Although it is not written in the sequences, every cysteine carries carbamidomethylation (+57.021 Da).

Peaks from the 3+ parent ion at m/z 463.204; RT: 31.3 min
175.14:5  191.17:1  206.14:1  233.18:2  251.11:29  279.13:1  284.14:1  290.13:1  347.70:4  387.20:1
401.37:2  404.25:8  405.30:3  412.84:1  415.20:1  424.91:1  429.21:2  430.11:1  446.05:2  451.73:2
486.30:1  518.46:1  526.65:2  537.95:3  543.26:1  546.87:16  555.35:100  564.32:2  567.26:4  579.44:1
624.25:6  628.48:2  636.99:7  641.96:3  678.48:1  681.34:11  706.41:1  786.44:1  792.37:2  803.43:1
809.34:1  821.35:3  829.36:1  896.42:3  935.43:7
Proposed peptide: DYGRSQGGYNDR
Probability: 0.99
Elemental formula: C56H82N20O22
Monoisotopic mass: 1386.5913 Da
Bond coverage: 8 of 11
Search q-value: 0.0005
Protein match: RNA-binding protein 3 (LOC110081131, A0A6J0TXJ0)
Measured neutral mass: 1386.590 Da
Order not fixed by the main ion series: G3-R4, S5-Q6, N10-D11
Peak identities: 175.14: y1 | 251.11: a2 | 404.25: y3 | 555.35: y10++ | 567.26: y4 | 624.25: y5 | 636.99: y11++ | 681.34: y6 | 821.35: b8 | 896.42: y8

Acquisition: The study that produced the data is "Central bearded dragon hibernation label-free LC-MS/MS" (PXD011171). Sample species: Pogona vitticeps. Proteolytic enzyme: trypsin. What were the spectra measured on? Orbitrap Fusion Lumos. The fragment scans are low resolution (about ±0.5 m/z).